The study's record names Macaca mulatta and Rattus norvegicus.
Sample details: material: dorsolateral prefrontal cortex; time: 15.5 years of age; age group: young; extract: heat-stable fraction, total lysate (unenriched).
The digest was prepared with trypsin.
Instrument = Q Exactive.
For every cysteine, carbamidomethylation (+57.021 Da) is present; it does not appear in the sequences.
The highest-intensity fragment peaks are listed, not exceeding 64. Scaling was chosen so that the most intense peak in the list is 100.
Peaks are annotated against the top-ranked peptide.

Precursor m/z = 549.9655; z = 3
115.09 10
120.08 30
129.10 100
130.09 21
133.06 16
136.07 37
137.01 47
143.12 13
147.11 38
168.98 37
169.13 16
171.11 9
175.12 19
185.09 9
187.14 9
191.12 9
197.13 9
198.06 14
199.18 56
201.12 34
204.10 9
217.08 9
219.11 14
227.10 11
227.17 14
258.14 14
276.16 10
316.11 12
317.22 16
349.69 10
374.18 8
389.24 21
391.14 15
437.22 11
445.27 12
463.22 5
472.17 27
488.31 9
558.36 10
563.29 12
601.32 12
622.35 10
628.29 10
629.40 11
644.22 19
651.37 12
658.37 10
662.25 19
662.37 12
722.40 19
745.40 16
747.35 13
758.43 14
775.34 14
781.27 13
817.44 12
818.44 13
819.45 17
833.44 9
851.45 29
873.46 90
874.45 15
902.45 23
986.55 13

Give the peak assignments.
* 129.10 = y1-H2O
* 130.09 = y1-NH3
* 136.07 = Imm-Y
* 147.11 = y1
* 258.14 = y2-H2O
* 276.16 = y2
* 349.69 = b6++
* 389.24 = y3
* 488.31 = y4
* 601.32 = b5
* 651.37 = y5
* 722.40 = y6
* 833.44 = y7-H2O
* 851.45 = y7

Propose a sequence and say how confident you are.
LKETEPVEAYVIQ(deam)K
Reliability: 99%

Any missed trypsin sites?
1, located after K2.

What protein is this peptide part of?
Microtubule-associated protein 1B (EGK_16567, G7MU92, Macaca mulatta), residues 867 to 880 (not unique: other genes encoding it, 1).

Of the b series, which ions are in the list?
b5 and b6.